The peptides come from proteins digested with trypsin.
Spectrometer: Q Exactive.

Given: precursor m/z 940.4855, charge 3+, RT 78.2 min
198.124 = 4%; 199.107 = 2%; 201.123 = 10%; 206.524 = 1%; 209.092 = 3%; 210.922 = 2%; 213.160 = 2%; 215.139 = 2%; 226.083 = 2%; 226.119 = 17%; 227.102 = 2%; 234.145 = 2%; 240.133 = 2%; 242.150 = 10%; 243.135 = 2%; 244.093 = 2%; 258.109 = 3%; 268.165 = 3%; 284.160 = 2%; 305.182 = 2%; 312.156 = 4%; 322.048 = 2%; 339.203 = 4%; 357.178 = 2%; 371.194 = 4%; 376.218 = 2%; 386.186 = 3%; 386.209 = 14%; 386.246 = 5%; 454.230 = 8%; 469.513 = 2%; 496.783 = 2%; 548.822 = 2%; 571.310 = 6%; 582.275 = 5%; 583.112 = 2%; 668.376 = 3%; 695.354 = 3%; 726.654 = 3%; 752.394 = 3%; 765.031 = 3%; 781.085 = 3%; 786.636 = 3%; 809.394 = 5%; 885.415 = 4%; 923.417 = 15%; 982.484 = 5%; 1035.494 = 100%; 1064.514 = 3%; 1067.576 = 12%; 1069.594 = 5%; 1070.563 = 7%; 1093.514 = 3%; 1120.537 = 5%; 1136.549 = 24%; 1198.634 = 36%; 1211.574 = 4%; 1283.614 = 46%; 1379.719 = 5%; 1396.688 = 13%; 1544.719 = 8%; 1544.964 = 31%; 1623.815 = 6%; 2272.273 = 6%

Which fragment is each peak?
y4+ (582.275); y5+ (695.354); y6+ (809.394); y8+ (1035.494); y9+ (1136.549); y10+ (1283.614); y11+ (1396.688); b2+ (201.123); b5+ (571.310); b9+ (1069.594); b10+ (1198.634); internal PQ-CO (198.124); internal TP (199.107); internal EP-H2O (209.092); internal EL-CO (215.139); internal EN-H2O (226.083); internal PQ (226.119); internal EP (227.102); internal IQ (242.150); internal EL (243.135); internal EN (244.093); internal QE (258.109); internal PQL (339.203); internal ENI (357.178); internal IQE (371.194); internal PENI (454.230)

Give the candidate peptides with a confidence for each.
SIIQELQKEEPQLFTPENIEMFR, probability 0.99

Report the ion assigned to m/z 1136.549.
Peak at m/z 1136.549, assigned y9+: the last 9 residues (TPENIEMFR), charge 1+.